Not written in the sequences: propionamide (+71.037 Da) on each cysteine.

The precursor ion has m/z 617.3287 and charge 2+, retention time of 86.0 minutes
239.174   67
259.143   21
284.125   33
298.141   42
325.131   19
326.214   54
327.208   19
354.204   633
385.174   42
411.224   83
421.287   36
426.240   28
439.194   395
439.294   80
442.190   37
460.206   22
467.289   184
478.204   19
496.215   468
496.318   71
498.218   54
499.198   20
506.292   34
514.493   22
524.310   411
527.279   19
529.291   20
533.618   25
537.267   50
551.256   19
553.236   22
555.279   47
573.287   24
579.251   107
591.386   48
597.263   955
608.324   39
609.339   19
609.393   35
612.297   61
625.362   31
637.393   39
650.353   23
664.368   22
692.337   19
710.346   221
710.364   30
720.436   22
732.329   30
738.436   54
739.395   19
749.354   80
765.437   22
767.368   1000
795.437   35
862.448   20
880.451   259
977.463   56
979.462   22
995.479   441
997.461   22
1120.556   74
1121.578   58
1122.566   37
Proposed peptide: none found

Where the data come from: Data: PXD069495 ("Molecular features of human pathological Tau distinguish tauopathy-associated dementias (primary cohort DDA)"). Origin (species): Homo sapiens. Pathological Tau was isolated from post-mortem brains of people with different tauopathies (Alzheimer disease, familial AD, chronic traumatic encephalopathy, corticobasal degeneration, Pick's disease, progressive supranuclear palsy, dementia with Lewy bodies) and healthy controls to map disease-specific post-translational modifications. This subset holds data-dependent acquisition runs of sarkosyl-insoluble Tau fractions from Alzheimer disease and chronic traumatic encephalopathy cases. Experimental condition: material: cerebral cortex; clinical group: Alzheimer disease; extract: sarkosyl-insoluble fraction. enzyme=trypsin. The mass spectrometer was timsTOF Pro.